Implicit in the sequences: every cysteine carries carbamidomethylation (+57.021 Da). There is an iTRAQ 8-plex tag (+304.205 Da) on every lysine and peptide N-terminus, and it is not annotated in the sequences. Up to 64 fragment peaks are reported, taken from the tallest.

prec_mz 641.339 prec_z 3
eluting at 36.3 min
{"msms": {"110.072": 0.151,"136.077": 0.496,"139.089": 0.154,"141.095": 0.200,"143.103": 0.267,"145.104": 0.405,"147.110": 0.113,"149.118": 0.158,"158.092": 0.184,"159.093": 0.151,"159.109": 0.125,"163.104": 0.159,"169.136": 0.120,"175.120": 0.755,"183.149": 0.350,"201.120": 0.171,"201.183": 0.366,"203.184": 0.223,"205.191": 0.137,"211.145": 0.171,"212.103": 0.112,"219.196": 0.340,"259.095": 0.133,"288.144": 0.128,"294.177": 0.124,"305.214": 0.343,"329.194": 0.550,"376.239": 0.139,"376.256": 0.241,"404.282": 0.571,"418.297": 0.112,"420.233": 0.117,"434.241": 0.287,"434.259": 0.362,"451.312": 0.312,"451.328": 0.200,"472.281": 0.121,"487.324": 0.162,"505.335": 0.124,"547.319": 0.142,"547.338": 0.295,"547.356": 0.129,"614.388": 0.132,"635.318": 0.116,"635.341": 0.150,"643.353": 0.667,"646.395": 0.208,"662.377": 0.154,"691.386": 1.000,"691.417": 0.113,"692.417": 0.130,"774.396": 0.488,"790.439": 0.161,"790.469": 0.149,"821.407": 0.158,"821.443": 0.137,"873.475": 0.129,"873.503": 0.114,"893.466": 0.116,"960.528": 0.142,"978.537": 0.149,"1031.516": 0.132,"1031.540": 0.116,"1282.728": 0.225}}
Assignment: VTADVTSAVMGNPVTR
Match confidence: 90%
Lower-ranked matches: none found
From protein: Protein kinase domain-containing protein (SCYL2, A0ABI7ZL59); Precursor neutral mass: 1920.995 Da; Order not shown by the fragments: A3-D4, G11-N12, P13-T15
Peak identities:
y1 +R	175.120
y4 +PVT	472.281
y6 +GN	643.353
y7 +M	774.396
y8 +V	873.475
y10 +SA	1031.540
b1 +V	404.282
b2 +T	505.335
b4 +AD	691.386
b5 +V	790.469
b7 +TS	978.537
y1-NH3	158.092
b2-H2O	487.324
b6-H2O	873.503
b7-H2O	960.528
precursor-H2O+++	635.341
tag ion	305.214

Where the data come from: Sample origin: Felis catus. Conditions of this sample: time: 7 days post-infection. Enzyme used for proteolysis: trypsin. Mass spectrometer: TripleTOF 5600.